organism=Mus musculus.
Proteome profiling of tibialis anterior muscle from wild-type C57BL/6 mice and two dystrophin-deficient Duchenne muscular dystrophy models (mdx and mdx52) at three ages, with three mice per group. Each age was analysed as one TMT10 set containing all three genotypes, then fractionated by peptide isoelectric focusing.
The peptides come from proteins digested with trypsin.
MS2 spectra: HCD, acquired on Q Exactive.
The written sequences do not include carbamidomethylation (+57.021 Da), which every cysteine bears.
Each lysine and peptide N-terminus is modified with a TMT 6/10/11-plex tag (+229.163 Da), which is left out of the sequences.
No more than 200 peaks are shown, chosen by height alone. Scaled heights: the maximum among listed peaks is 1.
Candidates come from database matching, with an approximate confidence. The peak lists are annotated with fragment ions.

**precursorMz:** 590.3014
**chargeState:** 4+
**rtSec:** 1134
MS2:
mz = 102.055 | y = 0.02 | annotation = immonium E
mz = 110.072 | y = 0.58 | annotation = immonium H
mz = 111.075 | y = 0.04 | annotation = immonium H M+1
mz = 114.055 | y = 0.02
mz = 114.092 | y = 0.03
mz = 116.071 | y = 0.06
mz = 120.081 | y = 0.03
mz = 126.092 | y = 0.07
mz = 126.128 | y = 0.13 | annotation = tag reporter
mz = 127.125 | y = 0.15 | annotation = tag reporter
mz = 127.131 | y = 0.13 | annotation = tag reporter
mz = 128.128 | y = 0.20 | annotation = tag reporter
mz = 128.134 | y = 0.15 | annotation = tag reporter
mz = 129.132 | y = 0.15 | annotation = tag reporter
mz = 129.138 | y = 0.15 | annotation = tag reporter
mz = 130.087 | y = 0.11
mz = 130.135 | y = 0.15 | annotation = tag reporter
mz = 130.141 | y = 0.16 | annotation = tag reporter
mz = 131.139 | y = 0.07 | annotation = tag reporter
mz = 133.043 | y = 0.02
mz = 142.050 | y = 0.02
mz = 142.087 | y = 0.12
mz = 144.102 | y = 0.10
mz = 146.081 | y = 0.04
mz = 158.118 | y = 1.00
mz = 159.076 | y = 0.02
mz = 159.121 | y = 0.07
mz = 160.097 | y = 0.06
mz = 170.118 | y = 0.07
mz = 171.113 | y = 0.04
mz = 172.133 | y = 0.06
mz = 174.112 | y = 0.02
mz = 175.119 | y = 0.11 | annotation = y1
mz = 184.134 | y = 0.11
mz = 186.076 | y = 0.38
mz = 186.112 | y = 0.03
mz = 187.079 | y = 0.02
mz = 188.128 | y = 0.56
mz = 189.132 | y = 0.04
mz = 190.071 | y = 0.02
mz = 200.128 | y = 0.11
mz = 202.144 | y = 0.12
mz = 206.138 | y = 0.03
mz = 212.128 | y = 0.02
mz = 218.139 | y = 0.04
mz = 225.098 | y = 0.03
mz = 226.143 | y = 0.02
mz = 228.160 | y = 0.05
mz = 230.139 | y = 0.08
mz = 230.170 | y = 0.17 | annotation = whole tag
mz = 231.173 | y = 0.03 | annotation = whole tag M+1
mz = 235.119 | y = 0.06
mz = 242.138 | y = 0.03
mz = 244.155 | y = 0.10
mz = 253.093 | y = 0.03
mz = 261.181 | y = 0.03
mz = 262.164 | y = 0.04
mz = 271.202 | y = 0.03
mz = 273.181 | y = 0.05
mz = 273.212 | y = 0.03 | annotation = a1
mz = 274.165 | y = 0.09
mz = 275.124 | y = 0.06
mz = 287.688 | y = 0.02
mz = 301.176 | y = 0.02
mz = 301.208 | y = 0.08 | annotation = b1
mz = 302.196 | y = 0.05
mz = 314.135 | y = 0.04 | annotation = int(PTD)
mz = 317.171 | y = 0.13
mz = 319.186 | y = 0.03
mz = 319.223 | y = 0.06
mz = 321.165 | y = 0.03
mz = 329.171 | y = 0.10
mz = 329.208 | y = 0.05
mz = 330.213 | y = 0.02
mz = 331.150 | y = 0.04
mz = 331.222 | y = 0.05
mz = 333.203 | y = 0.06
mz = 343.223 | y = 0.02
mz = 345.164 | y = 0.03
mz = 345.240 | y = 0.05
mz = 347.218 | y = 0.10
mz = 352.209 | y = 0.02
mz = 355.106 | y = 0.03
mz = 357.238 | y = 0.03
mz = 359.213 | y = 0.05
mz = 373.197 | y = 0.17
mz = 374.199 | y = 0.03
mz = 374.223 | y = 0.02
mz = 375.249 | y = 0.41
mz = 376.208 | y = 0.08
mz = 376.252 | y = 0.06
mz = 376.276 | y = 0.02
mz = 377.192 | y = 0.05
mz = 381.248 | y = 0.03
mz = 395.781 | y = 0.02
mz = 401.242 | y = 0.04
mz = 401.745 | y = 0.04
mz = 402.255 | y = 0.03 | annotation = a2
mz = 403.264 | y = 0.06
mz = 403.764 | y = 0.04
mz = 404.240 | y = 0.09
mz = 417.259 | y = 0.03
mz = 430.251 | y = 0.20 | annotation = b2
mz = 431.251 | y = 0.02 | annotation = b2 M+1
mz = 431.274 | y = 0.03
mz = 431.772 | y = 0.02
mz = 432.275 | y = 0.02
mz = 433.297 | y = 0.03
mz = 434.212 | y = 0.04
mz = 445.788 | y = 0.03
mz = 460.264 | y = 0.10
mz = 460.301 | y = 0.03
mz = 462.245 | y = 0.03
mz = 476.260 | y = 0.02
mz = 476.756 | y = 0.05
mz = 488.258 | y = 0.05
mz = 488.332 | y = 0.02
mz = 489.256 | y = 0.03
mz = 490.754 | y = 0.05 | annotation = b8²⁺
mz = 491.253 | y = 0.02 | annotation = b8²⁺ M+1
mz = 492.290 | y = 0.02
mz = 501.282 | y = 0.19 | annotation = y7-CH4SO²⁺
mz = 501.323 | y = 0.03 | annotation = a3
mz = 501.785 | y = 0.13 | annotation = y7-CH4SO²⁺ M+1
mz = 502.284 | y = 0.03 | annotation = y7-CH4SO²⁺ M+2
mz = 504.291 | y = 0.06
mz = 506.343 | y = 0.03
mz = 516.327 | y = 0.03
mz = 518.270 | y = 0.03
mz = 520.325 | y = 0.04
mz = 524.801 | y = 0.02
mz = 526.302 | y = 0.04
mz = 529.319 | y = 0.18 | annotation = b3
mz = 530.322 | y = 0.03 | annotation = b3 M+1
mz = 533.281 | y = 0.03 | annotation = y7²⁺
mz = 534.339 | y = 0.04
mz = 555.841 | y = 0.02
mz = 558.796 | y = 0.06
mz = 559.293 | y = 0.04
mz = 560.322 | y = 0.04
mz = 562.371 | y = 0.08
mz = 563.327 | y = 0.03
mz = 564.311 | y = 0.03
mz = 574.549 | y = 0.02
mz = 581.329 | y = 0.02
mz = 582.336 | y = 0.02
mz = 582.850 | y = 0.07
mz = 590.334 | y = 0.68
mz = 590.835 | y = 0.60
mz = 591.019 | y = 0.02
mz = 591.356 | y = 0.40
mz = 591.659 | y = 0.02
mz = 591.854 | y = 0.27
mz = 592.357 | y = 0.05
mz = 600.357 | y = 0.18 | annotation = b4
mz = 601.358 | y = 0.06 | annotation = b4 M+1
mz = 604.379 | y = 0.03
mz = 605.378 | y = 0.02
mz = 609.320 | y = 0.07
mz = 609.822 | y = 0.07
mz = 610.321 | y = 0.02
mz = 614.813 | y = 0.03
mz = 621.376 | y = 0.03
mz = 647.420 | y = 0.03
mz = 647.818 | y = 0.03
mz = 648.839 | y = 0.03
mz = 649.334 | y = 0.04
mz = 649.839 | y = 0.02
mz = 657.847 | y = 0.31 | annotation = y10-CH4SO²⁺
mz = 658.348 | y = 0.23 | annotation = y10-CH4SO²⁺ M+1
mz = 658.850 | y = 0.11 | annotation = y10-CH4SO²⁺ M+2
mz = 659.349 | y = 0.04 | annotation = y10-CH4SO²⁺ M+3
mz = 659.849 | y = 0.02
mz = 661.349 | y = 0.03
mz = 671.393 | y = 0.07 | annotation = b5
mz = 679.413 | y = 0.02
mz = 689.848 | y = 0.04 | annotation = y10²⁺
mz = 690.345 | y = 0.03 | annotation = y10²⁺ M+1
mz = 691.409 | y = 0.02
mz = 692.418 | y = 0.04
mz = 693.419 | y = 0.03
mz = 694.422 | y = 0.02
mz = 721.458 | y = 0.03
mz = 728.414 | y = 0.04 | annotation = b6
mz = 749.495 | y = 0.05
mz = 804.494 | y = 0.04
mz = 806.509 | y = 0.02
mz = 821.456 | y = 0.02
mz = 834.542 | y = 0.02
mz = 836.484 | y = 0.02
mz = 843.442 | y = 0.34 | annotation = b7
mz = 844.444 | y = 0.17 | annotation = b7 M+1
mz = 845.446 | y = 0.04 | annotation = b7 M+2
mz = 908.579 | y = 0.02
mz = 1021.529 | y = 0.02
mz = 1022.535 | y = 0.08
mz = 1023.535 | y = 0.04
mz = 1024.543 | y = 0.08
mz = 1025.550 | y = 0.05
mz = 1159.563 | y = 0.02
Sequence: AEVAAGDHPTDAEM[Oxidation]KGER
How sure: very strong
Close rivals: none
PTMs: oxidation on M14
Calculated mass: 2357.1687 Da
Error: +3.3 ppm
Intensity explained: 32%
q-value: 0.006
Source protein: Peptidyl-prolyl cis-trans isomerase FKBP4 (Fkbp4, P30416)
Location: 427-444
Species: Mus musculus
Order not fixed by the main ion series: P9-D11, A12-E17